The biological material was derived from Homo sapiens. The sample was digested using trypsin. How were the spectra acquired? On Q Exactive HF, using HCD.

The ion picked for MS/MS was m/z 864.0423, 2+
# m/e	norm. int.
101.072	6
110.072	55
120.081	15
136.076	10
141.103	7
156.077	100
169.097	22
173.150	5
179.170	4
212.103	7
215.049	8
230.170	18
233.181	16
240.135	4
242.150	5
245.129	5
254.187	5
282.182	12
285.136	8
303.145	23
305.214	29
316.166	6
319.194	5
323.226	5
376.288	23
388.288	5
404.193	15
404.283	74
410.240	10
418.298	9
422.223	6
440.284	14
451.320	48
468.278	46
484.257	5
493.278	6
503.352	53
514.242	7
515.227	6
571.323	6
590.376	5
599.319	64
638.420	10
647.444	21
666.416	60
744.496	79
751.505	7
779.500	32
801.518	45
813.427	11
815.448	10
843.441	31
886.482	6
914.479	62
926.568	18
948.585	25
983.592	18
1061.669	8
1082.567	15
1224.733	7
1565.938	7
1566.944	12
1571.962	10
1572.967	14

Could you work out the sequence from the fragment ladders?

The neutral mass is 1726.070 Da for the 2+ precursor at m/z 864.0423.

The y ions, taken from the C-terminus, build up from water plus a proton (19.018):
y1 451.320: +432.302 = K(+304.21)
y3 647.444: +196.124 = a gap that could be P + V
y4 744.496: +97.052 = P
y5 801.518: +57.022 = G
y6 948.585: +147.067 = F
y7 1061.669: +113.084 = L/I
y8 1224.733: +163.064 = Y
Delta (MH+ - last y): 502.34 = a gap consistent with V + V, after taking off the terminal +304.21

For the b series, read from the N-terminus and start from a proton (1.007):
b1 404.283: +403.276 = V with the terminal +304.21
b2 503.352: +99.069 = V
b3 666.416: +163.064 = Y
b4 779.500: +113.084 = L/I
b5 926.568: +147.068 = F
b6 983.592: +57.024 = G

From these steps alone: (tmtpro)-VVYLFGP<gap 196.124>K(tmtpro). Mass does not tell L from I, so L stands for either.

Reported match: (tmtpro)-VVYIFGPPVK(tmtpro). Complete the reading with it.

196.124 Da is PV, whose residues add up to 196.121.
Peptide mass: 1726.068 Da (calculated).

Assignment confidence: 99%
Peak labels: 744.496 (y4); 404.283 (b1); 666.416 (b3); 503.352 (b2); 451.320 (y1); 801.518 (y5); 779.500 (b4); 305.214 (intact tag); 948.585 (y6); 376.288 (a1); 647.444 (y3); 983.592 (b6); 926.568 (b5); 120.081 (immonium F); 638.420 (a3); 136.076 (immonium Y); 1061.669 (y7); 751.505 (a4); 1224.733 (y8)